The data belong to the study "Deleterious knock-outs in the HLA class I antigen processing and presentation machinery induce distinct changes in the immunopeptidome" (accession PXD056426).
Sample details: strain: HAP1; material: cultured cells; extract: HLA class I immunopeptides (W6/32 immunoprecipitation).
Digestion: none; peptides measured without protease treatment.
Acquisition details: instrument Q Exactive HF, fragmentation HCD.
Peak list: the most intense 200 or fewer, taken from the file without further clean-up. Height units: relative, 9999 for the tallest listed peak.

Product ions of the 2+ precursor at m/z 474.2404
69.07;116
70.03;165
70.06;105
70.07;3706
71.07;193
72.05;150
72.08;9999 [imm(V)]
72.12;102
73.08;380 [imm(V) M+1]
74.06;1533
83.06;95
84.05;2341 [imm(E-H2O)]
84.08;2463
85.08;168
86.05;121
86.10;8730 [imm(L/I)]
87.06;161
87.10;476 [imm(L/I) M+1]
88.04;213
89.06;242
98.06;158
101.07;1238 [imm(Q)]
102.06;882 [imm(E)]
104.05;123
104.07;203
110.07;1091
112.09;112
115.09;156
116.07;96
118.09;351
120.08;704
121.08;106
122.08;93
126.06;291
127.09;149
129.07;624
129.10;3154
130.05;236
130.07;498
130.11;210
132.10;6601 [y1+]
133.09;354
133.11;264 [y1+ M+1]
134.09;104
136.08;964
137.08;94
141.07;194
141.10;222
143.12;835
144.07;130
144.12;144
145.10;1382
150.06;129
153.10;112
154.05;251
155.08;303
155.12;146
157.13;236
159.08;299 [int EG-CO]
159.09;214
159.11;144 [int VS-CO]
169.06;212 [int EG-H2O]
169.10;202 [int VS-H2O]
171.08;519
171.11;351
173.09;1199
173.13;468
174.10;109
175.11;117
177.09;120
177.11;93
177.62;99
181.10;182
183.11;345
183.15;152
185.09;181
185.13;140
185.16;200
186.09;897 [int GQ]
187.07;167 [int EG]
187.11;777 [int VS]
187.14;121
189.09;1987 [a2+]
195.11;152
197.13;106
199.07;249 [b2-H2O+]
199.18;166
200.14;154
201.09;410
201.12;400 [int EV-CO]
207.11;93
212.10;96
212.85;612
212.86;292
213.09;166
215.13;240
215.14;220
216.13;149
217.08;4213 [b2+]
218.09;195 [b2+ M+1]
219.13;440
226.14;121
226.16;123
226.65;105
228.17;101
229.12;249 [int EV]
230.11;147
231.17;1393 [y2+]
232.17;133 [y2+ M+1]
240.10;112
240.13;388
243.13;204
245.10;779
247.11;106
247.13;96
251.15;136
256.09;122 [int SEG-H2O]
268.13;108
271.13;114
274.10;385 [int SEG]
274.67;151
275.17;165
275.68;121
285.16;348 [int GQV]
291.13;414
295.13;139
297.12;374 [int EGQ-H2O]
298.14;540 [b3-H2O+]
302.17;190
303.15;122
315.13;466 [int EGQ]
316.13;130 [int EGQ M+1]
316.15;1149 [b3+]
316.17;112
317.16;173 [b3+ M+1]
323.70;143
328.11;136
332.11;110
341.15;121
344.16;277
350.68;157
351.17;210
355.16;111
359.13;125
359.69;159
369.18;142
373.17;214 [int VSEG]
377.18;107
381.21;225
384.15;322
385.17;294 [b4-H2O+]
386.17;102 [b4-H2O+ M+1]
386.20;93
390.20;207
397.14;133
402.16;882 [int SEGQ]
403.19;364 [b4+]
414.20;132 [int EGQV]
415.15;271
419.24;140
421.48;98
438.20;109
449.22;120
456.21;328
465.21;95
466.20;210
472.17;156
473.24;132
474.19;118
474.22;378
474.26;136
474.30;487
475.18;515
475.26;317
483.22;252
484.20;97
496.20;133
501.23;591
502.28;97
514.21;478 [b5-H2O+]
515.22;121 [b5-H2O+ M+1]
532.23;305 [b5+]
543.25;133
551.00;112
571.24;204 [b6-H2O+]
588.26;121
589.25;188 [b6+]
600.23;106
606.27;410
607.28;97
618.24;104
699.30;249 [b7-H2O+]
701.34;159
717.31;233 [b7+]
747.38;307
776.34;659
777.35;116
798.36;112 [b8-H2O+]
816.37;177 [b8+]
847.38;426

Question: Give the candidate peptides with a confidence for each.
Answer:
  SEVSEGQVL: high, 99%

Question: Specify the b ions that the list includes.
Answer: b2, b3, b4, b5, b6, b7 and b8.

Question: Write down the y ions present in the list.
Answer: y1 and y2.

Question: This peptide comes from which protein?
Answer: ATPase family gene 2 protein homolog A (AFG2A, Q8NB90), residues 486 to 494.

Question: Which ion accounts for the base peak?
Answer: m/z 72.08 is labelled imm(V), which refers to the immonium ion of valine.